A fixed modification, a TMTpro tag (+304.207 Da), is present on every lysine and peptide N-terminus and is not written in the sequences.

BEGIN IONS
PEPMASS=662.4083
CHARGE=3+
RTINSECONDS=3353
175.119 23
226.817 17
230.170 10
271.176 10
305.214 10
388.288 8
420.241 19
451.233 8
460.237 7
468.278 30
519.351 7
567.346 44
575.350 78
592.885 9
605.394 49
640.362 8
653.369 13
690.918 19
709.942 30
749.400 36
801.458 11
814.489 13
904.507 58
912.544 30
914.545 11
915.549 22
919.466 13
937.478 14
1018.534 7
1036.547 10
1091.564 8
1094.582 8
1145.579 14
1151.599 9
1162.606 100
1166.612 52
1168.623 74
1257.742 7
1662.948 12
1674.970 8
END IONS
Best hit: YVPHFKPGK
Assignment confidence: 0.99
Modifications: only the fixed ones; Formula: C77[13C]21H152N16[15N]6O20; Mass error: -2.5 ppm; Matched intensity: 24%; Bond coverage: 5 of 8; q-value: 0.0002; Stretches of unproven order: P3-H4, P7-K9
Peak identities:
whole tag: 305.214
b1+: 468.278
y4++: 519.351
b2+: 567.346
y5++: 592.885
y3+: 605.394
b6++: 690.918
y7++: 709.942
b4+: 801.458
internal PHFK: 814.489
Probable co-eluting peptide: DLTDSTVLR [z=2] - y1+ 175.119, y5+ 575.350, b4+ 749.400, y8+ 904.507, b6+ 937.478, b7+ 1036.547

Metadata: The protein sample was treated with trypsin for digestion. The measurements were made on Orbitrap Fusion Lumos.